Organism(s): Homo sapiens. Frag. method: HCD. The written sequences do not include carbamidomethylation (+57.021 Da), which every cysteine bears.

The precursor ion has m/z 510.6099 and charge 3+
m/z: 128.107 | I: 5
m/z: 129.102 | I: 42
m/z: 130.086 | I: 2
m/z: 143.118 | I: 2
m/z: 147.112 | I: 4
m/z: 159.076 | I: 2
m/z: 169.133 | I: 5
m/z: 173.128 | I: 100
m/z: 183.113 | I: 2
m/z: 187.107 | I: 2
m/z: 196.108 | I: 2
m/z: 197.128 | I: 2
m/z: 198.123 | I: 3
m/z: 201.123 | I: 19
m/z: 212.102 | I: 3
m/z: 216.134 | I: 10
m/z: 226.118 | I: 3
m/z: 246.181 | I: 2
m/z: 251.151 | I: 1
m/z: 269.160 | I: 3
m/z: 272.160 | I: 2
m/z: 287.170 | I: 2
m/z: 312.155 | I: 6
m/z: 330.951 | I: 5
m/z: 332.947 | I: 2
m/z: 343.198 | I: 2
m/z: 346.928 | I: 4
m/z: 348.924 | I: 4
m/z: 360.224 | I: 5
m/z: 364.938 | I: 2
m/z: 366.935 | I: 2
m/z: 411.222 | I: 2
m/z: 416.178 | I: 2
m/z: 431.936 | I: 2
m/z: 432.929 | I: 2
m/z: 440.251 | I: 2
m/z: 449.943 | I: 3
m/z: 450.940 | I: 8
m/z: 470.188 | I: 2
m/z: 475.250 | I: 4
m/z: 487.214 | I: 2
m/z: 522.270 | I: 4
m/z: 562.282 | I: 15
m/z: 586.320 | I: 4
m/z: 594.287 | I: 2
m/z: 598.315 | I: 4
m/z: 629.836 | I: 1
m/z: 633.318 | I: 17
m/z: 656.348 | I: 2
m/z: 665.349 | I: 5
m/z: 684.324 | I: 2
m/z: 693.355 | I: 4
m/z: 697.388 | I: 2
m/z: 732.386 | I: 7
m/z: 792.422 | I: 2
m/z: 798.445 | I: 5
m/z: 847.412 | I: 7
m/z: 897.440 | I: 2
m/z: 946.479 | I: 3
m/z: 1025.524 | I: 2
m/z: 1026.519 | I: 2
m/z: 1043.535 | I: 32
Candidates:
#1 SLASKPVDVASDNVK (0.99)
Modifications: none
Molecular formula: C65H112N18O24
Calculated monoisotopic mass: 1528.8097 Da
Precursor error: -1.2 ppm
Cleavages seen: 13 of 14
Taxon: Homo sapiens
Measured neutral mass: 1528.808 Da
Annotated peaks: 147.112 y1 | 246.181 y2 | 360.224 y3 | 475.250 y4 | 562.282 y5 | 633.318 y6 | 732.386 y7 | 847.412 y8 | 946.479 y9 | 1043.535 y10 | 522.270 y10^2 | 586.320 y11^2 | 629.836 y12^2 | 665.349 y13^2 | 201.123 b2 | 272.160 b3 | 129.102 y1-H2O | 130.086 y1-NH3 | 343.198 y3-NH3 | 1025.524 y10-H2O | 656.348 y13-H2O^2 | 183.113 b2-H2O | 440.251 b9-H2O^2 | 173.128 a2 | 159.076 int. AS | 169.133 int. PV-CO | 197.128 int. PV | 198.123 int. SK-H2O | 216.134 int. SK | 269.160 int. ASK-H2O | 287.170 int. ASK | 312.155 int. PVD | 411.222 int. PVDV | 416.178 int. SDNV | 1026.519 y10-H2O iso1